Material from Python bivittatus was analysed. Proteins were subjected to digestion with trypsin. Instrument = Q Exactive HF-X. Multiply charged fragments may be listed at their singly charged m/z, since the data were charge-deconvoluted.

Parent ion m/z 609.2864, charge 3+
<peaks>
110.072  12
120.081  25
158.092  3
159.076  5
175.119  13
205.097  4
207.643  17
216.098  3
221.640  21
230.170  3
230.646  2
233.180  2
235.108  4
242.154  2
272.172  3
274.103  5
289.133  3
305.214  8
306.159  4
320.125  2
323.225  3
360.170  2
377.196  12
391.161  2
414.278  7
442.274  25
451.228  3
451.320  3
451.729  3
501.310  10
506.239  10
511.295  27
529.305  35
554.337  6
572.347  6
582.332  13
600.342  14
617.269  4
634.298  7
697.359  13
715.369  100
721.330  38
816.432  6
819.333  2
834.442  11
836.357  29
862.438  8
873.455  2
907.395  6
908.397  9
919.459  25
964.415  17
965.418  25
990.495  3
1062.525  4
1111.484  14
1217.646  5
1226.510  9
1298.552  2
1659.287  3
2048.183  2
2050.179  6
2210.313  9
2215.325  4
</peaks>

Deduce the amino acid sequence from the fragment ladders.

The neutral mass is 1824.837 Da for the 3+ precursor at m/z 609.2864.

y ions, from the C-terminus, starting at water plus a proton (19.018):
y1 175.119: +156.101 = R
y2 306.159: +131.040 = M
y3 377.196: +71.037 = A
y4 506.239: +129.043 = E
y5 634.298: +128.059 = Q
y6 721.330: +87.032 = S
y7 836.357: +115.027 = D
y8 907.395: +71.038 = A
y9 964.415: +57.020 = G
y10 1111.484: +147.069 = F
y11 1226.510: +115.026 = D
MH+ exceeds the last y ion by 599.33, corresponding to an unassigned stretch

Starting from a proton (1.007), the b series reads from the N-terminus:
b1 442.274: +441.267 = H with the terminal +304.21
b2 529.305: +87.031 = S
b3 600.342: +71.037 = A
b4 715.369: +115.027 = D
b5 862.438: +147.069 = F
b6 919.459: +57.021 = G
b7 990.495: +71.036 = A

Matched peptide: [TMTpro]-HSADFGADSQEAMR. Calculated mass: 1824.839 Da.

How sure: confident
Assigned peaks:
ion	m/z
Imm-H	110.072
Imm-F	120.081
y1-NH3	158.092
SA internal	159.076
y1	175.119
FG internal	205.097
SQ internal	216.098
b1(2+)	221.640
SAD internal	274.103
y2-NH3	289.133
tag ion	305.214
y2	306.159
DFG internal	320.125
y3-NH3	360.170
y3	377.196
ADFG internal	391.161
a1	414.278
b1	442.274
b6-H2O(2+)	451.228
a2	501.310
y4	506.239
b2-H2O	511.295
b2	529.305
a3	572.347
b3-H2O	582.332
b3	600.342
y5-NH3	617.269
y5	634.298
b4-H2O	697.359
b4	715.369
y6	721.330
y7-NH3	819.333
a5	834.442
y7	836.357
b5	862.438
y8	907.395
b6	919.459
y9	964.415
b7	990.495
y10	1111.484
y11	1226.510